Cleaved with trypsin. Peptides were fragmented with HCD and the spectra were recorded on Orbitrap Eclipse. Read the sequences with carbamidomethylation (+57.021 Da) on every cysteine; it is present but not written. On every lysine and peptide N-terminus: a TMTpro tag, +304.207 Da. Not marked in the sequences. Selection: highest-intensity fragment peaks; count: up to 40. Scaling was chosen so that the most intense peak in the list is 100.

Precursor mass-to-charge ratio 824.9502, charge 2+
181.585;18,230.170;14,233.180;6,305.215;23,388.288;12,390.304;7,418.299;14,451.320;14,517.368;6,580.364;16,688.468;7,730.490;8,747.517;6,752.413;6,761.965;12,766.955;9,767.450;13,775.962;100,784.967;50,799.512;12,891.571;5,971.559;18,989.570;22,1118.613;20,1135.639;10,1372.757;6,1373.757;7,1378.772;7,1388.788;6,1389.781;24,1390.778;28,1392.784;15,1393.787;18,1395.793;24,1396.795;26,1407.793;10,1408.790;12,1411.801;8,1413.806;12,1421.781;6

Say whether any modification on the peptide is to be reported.
Yes, it bears phosphorylation on S5.

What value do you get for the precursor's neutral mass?
Mass (neutral) 1647.886 Da, computed as (m/z − 1.00728) × 2.

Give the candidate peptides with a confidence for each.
{"LVGRS[+79.9663]GDEK": 0.99}

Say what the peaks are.
y1 +K at 451.32, y2 +E at 580.36, y4 +GD at 752.41, b1 +L at 418.30, b2 +V at 517.37, b4 +GR at 730.49, b5-H3PO4 at 799.51, b7-H3PO4 at 971.56, a1 at 390.30, precursor-H3PO4²⁺ at 775.96, cleaved tag at 305.22

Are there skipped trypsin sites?
Yes; the enzyme missed 1, after R4.

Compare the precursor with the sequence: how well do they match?
Error in ppm: +1.0 (calculated m/z 824.9494).